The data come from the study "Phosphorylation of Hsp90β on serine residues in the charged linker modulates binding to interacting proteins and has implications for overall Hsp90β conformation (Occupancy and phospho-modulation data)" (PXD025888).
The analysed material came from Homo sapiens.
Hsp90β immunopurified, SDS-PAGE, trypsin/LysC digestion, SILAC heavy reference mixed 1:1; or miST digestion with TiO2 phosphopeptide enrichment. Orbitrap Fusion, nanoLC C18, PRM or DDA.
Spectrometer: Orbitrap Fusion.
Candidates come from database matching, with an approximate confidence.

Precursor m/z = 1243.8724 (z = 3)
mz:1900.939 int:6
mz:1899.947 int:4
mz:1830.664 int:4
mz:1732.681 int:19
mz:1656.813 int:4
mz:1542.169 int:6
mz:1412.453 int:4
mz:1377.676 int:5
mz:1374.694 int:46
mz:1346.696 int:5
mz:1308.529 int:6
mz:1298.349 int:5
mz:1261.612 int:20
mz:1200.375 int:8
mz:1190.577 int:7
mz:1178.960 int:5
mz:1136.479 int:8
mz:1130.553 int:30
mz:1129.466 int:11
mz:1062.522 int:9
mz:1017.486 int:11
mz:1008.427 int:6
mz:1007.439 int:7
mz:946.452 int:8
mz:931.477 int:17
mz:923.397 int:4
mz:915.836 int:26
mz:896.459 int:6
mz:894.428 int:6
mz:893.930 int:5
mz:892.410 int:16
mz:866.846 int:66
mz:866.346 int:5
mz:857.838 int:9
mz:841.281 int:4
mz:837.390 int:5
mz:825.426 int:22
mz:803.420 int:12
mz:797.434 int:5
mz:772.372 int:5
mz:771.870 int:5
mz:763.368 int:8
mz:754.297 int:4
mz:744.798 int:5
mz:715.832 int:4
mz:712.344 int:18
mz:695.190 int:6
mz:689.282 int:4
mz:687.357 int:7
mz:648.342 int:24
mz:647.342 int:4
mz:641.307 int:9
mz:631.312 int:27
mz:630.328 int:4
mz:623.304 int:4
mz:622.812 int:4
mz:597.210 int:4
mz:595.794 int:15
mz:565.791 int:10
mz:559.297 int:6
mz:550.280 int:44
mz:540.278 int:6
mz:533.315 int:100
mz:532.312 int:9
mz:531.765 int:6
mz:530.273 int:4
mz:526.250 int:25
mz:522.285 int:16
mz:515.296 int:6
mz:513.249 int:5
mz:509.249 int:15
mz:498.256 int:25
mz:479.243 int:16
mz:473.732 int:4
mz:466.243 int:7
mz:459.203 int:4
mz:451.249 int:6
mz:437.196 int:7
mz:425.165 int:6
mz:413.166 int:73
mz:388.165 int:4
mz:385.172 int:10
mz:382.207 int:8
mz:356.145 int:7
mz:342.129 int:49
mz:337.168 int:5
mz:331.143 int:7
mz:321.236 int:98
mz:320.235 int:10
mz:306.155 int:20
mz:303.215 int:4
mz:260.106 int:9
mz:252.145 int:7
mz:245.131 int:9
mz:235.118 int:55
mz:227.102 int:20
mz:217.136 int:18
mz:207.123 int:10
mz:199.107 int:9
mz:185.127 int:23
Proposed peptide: MLPHAPGVQMQAIPEDAIPEES[Phospho]GDEDEDDPDK[Label:13C(6)15N(2)]R[Label:13C(6)15N(4)] (99%)
Modified residues: phosphorylation on S22, a heavy SILAC label on K32 and a heavy SILAC label on R33; Precursor error: -0.7 ppm; Explained intensity: 77%; Backbone bonds with an ion: 20 of 32; Organism: Homo sapiens
Peak identities: 185.127 = y1 | 321.236 = y2 | 533.315 = y4 | 648.342 = y5 | 763.368 = y6 | 892.410 = y7 | 1007.439 = y8 | 1136.479 = y9 | 1308.529 = y11 | 1830.664 = y15 | 915.836 = y15²⁺ | 245.131 = b2 | 479.243 = b4 | 550.280 = b5 | 803.420 = b8 | 931.477 = b9 | 466.243 = b9²⁺ | 1062.522 = b10 | 531.765 = b10²⁺ | 1190.577 = b11 | 595.794 = b11²⁺ | 1261.612 = b12 | 631.312 = b12²⁺ | 1374.694 = b13 | 893.930 = b17²⁺ | 1899.947 = b18 | 630.328 = y5-H2O | 689.282 = y12-H3PO4²⁺ | 1732.681 = y15-H3PO4 | 866.846 = y15-H3PO4²⁺ | 923.397 = y16-H3PO4²⁺ | 1129.466 = y20-H3PO4²⁺ | 217.136 = a2 | 451.249 = a4 | 522.285 = a5 | 1346.696 = a13 | 199.107 = internal PE-CO | 207.123 = internal PH-CO | 227.102 = internal PE | 235.118 = internal PH | 252.145 = internal DK[Label:13C(6)15N(2)] | 260.106 = internal QM | 306.155 = internal PHA | 331.143 = internal MQA | 342.129 = internal PED | 356.145 = internal PEE | 382.207 = internal PGVQ | 388.165 = internal QMQ | 413.166 = internal PEDA | 459.203 = internal QMQA | 513.249 = internal PGVQM | 526.250 = internal PEDAI | 559.297 = internal PHAPGV | 623.304 = internal PEDAIP | 641.307 = internal PGVQMQ | 695.190 = internal PEES[Phospho]GD | 894.428 = b17²⁺ isotope | 1008.427 = y8 isotope | 1900.939 = b18 isotope